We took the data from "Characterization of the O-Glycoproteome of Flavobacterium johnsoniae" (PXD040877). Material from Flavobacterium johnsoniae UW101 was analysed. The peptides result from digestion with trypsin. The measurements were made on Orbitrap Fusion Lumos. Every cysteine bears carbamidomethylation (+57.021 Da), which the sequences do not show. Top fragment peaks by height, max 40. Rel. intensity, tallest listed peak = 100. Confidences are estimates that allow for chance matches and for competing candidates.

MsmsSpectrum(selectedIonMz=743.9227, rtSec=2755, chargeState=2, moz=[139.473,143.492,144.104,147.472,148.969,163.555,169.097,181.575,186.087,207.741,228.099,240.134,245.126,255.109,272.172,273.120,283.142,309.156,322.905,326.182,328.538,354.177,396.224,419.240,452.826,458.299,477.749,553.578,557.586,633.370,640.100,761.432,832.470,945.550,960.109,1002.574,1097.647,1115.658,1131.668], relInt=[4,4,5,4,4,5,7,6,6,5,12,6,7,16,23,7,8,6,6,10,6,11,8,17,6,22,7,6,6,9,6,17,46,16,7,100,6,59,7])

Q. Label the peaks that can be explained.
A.
  272.172 y2
  419.240 y3
  633.370 y5
  761.432 y6
  832.470 y7
  945.550 y8
  1002.574 y9
  1115.658 y10
  186.087 b3
  273.120 b4
  1097.647 y10-H2O
  255.109 b4-H2O
  354.177 b5-H2O
  245.126 a4

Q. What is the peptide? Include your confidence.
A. GGASVLGIAQTLFPR
Posterior probability: 0.99

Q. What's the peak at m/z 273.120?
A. The annotation at m/z 273.120 is b4, which stands for the first 4 residues (GGAS), charge 1+.

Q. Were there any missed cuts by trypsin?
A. Zero missed sites.

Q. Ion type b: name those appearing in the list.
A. b3 and b4.

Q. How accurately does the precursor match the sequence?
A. Using the theoretical m/z of 743.9225, one obtains an error of +0.3 ppm.